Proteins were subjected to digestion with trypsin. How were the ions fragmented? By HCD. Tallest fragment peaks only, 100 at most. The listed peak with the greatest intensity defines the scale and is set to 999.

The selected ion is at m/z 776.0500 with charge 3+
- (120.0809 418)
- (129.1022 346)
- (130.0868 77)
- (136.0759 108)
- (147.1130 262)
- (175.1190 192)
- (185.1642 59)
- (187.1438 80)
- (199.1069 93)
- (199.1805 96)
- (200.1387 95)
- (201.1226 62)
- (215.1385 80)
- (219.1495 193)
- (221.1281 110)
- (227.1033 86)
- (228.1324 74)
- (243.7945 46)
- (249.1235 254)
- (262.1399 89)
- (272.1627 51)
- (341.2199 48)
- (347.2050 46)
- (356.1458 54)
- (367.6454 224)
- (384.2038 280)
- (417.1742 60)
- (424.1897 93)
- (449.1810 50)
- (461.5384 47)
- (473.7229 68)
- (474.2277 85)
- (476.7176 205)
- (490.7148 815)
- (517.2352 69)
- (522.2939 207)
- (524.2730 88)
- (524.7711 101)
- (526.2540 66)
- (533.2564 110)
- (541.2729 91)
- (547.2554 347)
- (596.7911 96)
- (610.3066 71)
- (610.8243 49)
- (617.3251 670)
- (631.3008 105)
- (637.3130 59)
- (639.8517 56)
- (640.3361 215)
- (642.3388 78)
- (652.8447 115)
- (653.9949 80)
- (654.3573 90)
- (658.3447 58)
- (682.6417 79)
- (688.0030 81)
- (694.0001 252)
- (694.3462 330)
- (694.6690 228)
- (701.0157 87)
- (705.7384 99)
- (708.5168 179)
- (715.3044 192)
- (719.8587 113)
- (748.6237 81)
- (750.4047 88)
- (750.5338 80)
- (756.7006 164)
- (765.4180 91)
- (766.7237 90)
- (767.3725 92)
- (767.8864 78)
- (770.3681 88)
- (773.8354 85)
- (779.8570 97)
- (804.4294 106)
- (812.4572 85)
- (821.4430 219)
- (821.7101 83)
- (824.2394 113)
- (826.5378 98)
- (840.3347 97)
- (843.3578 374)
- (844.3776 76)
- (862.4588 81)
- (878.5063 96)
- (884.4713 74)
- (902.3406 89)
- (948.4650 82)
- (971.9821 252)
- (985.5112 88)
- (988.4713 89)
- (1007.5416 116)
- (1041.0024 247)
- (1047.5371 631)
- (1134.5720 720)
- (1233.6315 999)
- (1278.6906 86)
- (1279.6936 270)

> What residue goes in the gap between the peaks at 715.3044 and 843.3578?
The difference is 128.0534, which corresponds to glutamine (Q), residue mass 128.0586.

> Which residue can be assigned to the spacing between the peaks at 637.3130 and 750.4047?
The spacing of 113.0917 matches leucine or isoleucine (L/I), whose residue mass is 113.0841.

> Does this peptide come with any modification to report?
Yes, modified as follows: deamidation on N6.

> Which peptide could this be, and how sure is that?
FVHSEN[Deamidated]QHLVSPEALDFLDK 95%

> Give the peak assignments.
147.1130 y1, 262.1399 y2, 522.2939 y4, 637.3130 y5, 750.4047 y6, 821.4430 y7, 1047.5371 y9, 524.2730 y9^2, 1134.5720 y10, 1233.6315 y11, 617.3251 y11^2, 971.9821 y17^2, 694.0001 y18^3, 384.2038 b3, 715.3044 b6, 843.3578 b7, 490.7148 b8^2, 547.2554 b9^2, 596.7911 b10^2, 129.1022 y1-18, 130.0868 y1-17, 631.3008 b11-18^2, 219.1495 a2, 770.3681 p-17^3, 199.1069 internal PE-28, 227.1033 internal PE, 526.2540 internal PEALD, 120.0809 immonium F, 524.7711 y9^2 isotope